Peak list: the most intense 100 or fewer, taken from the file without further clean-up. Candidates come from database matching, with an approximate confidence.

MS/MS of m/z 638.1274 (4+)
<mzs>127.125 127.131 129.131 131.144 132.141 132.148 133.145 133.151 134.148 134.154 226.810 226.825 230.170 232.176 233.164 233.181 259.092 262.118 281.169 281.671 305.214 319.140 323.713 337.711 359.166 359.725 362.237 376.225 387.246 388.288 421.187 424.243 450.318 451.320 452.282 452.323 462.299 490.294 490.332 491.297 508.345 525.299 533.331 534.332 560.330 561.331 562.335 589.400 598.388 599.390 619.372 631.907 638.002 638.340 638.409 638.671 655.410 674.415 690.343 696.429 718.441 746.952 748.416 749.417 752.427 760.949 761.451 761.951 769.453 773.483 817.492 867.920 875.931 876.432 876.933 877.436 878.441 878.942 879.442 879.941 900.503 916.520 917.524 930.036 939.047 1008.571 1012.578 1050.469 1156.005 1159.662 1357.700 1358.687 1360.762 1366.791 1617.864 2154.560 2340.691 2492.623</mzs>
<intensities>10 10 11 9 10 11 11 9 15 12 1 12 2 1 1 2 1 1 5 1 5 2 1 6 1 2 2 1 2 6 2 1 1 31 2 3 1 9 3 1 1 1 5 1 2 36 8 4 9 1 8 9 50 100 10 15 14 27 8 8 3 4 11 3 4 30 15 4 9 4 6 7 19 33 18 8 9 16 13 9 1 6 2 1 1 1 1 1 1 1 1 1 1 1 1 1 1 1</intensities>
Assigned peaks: y1 (451.320), y2 (598.388), y3 (655.410), y4 (769.453), y5 (916.520), b1 (362.237), b2 (490.294), b3 (561.331), b4 (674.415), b5 (773.483), b7++ (631.907), b8++ (696.429), b9++ (760.949), b10++ (817.492), y4-NH3 (752.427), y6-NH3 (1012.578), y11-NH3++ (930.036), b12-H2O++ (939.047), a2 (462.299), a3 (533.331), internal-EE (259.092), internal-FN (262.118), internal-FNG (319.140), internal-GK[+304.2071] (490.332), internal-VGK[+304.2071] (589.400), internal-GK[+304.2071]E (619.372), internal-VGK[+304.2071]E (718.441), internal-GK[+304.2071]EE (748.416), whole tag (305.214), reporter (127.125), reporter (127.131), reporter (129.131), reporter (131.144), reporter (132.141), reporter (132.148), reporter (133.145), reporter (133.151), reporter (134.148), reporter (134.154), y1 isotope (452.323), b2 isotope (491.297), a3 isotope (534.332), b3 isotope (562.335), y2 isotope (599.390), internal-GK[+304.2071]EE isotope (749.417), b9++ isotope (761.451), b9++ 2nd isotope (761.951), y5 isotope (917.524)
Peptide candidates: {"[+304.2071]-GQALVGK[+304.2071]EEIFNGFK[+304.2071]": 0.99}
PTMs: a TMTpro tag on the N-terminus, a TMTpro tag on K7 and a TMTpro tag on K15
Calculated monoisotopic mass: 2548.4835 Da
Bond coverage: 13 of 14
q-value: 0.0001
Order not shown by the fragments: G6-K7

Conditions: The biological material was derived from Bdellovibrio bacteriovorus HD100. Recorded for this sample: strain: HD100 and K-12 MG1655; material: cell pellet; genotype: wild type; medium: Ca/HEPES buffer. Proteins were subjected to digestion with trypsin. The mass spectrometer was Orbitrap Fusion Lumos.